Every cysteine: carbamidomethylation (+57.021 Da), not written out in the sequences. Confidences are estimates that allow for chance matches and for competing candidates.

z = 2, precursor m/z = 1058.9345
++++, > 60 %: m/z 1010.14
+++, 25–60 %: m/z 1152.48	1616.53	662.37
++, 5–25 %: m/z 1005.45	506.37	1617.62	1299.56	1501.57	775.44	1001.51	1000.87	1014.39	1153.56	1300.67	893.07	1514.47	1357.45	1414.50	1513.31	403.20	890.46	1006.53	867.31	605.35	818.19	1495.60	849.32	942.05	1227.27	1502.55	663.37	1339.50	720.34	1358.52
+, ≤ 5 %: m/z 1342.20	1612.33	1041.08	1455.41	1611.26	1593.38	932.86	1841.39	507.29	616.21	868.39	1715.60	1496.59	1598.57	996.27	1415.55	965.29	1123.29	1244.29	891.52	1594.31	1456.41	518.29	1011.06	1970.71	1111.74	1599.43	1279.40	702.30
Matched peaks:
506.37 y4
662.37 y6 +GV
775.44 y7 +L
890.46 y8 +D
1005.45 y9 +D
1152.48 y10 +F
1299.56 y11 +F
1501.57 y13 +SD
1616.53 y14 +D
1715.60 y15 +V
942.05 y16^2+ +S(ph)
616.21 b5
818.19 b7 +SD
965.29 b8 +F
1227.27 b10 +FD
1455.41 b12 +DL
1970.71 b17
1598.57 y14-18
893.07 y16-98^2+
403.20 b4-98
518.29 b5-98
720.34 b7-98
867.31 b8-98
1014.39 b9-98
1244.29 b11-98
1357.45 b12-98
1414.50 y12 or b13-98
1010.14 precursor-98^2+
507.29 y4 iso1
663.37 y6 iso1
868.39 b8-98 iso1
891.52 y8 iso1
1006.53 y9 iso1
1153.56 y10 iso1
1300.67 y11 iso1
1358.52 b12-98 iso1
1456.41 b12 iso1
1502.55 y13 iso1
1599.43 y14-18 iso1
1617.62 y14 iso1
Peptide: SFS(ph)VDSDFFDDLGVTEEK
Probability correct: 90%
Close rivals: S(ph)FSVDSDFFDDLGVTEEK (5%)
Positional isomers that this scan does not fully resolve.
Mods: phosphorylation on S3; Precursor mass error: -0.8 ppm; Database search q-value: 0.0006

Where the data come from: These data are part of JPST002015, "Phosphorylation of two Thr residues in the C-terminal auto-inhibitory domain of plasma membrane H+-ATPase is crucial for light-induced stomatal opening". The sample was obtained from Arabidopsis thaliana. Sample details: material: guard cell protoplasts; extract: phosphopeptides (HAMMOC enrichment). Digest: trypsin. The measurements were made on LTQ Orbitrap. Fragment tolerance: 0.5 m/z.